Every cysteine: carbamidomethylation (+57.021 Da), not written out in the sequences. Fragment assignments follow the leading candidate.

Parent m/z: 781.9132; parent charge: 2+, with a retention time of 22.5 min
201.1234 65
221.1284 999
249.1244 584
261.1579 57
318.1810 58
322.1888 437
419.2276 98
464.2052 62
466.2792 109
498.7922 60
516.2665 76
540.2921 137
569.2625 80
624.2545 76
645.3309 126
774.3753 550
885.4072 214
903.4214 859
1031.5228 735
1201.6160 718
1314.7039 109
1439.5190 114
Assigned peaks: 221.13 [a2+]; 249.12 [b2+]; 261.16 [internal FI]; 318.18 [internal FIG]; 322.19 [b6-NH3++]; 419.23 [b4+]; 516.27 [y8++]; 645.33 [y5+]; 774.38 [y6+]; 885.41 [y7-H2O+]; 903.42 [y7+]; 1031.52 [y8+]; 1201.62 [y10+]; 1314.70 [y11+]
Possible peptides: {"TFIGIKEEEINNR": 0.99}
Modifications: none
Molecular formula: C68H111N19O23
Bonds covered: 7 of 12
Measured neutral mass: 1561.812 Da
Order not fixed by the main ion series: T1-F2, E9-R13

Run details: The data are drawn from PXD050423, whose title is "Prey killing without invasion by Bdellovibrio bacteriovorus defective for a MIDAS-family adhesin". The sample: organism: Escherichia coli prey with Bdellovibrio bacteriovorus predator; strain: B. bacteriovorus HD100 Δbd0875 on E. coli S17-1; material: empty bdelloplasts enriched by Percoll gradient; genotype: predator deletion of bd0875 (MIDAS adhesin). Protease: trypsin. The instrument was Q Exactive, and the fragmentation method was HCD.